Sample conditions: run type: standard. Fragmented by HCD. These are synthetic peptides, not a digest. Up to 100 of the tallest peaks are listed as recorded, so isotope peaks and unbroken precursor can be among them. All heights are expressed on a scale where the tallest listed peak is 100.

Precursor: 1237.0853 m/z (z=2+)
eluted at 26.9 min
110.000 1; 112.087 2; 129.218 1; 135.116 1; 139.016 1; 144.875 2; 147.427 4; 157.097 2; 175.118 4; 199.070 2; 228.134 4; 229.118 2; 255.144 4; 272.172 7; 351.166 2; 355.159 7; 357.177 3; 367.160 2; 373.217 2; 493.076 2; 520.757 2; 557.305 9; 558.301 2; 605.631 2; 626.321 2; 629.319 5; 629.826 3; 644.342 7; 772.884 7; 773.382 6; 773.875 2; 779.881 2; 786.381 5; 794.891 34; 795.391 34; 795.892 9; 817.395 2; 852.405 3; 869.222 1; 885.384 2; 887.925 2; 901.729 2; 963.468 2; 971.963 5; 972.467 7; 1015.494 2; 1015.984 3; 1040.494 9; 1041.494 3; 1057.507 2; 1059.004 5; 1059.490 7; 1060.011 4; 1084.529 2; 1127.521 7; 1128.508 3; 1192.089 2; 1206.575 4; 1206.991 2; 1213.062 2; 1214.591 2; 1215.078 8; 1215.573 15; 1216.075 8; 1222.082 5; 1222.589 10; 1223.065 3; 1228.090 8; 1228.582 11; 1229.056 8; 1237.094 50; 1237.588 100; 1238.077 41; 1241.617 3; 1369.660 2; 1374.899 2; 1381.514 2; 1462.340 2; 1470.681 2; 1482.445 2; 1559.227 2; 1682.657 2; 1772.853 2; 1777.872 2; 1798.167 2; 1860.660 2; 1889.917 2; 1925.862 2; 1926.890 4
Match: AGVESSPAADTTELSPC[Carbamidomethyl]RSPSTPR, 0.99
Mods: carbamidomethylation on C17
Monoisotopic mass: 2472.1551 Da
Precursor error: +0.4 ppm
Bonds covered: 13 of 23
Observed mass: 2472.156 Da
Order not fixed by the main ion series: A1-V3, P7-A8, T11-S15, P16-R18, P20-S21
Annotated peaks: immonium R-NH3 at 112.09, int GV at 157.10, y1 at 175.12, b3 at 228.13, int VE at 229.12, y2-NH3 at 255.14, y2 at 272.17, int PAAD at 355.16, b4 at 357.18, y3 at 373.22, y5 at 557.31, y6-H2O at 626.32, y6 at 644.34, y14-NH3²⁺ at 786.38, y14²⁺ at 794.89, y14²⁺ M+1 at 795.39, y14²⁺ M+2 at 795.89, y15²⁺ at 852.41, b10 at 885.38, y16²⁺ at 887.93, y18-NH3²⁺ at 963.47, y18²⁺ at 971.96, y18²⁺ M+1 at 972.47, y19²⁺ at 1015.49, y9-NH3 at 1040.49, y9-NH3 M+1 at 1041.49, y9 at 1057.51, y20²⁺ at 1059.00, y10-NH3 at 1127.52, prec-H2O²⁺ at 1228.09, prec-H2O²⁺ M+1 at 1228.58, y12-NH3 at 1369.66, y13-NH3 at 1470.68